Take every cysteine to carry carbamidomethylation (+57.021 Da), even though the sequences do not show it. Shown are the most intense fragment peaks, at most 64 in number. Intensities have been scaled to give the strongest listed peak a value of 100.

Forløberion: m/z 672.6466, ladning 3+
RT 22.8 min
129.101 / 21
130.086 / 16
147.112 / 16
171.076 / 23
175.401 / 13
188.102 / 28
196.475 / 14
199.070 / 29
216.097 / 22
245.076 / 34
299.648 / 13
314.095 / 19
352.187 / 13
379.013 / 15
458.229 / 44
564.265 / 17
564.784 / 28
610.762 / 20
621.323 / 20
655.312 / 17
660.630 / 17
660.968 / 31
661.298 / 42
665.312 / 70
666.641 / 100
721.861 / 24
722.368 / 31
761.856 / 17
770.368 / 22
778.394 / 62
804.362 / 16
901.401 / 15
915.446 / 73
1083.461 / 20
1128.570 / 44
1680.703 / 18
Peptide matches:
- QSDENNSLNVHLTSSNEK (confidence 99%)
Modifications: none
Chemical formula: C80H130N26O35
Mass error: -0.6 ppm
Intensity explained: 76%
Bond coverage: 10 of 17
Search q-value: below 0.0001
Order not shown by the fragments: Q1-S2, D3-N5, N6-S7, N9-V10, S15-E17
Matched peaks:
  129.10 y1-H2O
  130.09 y1-NH3
  147.11 y1
  188.10 a2
  199.07 b2-NH3
  216.10 b2
  245.08 internal DE
  314.10 b3-NH3
  458.23 y8²⁺
  564.27 y5
  564.78 y10²⁺
  610.76 b11-H2O²⁺
  621.32 y11²⁺
  665.31 y6
  666.64 p-H2O³⁺
  721.86 y13²⁺
  722.37 y13²⁺+i
  761.86 b14-NH3²⁺
  770.37 b14²⁺
  778.39 y7
  915.45 y8
  1083.46 b10-H2O
  1128.57 y10

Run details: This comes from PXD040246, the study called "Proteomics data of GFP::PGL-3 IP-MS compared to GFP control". Taxonomy: Caenorhabditis elegans. Experimental condition: material: embryos; treatment: heat stress (26 °C); extract: GFP-Trap immunoprecipitation. Digestion protease: trypsin. Which instrument and fragmentation? Orbitrap Exploris 480 and HCD.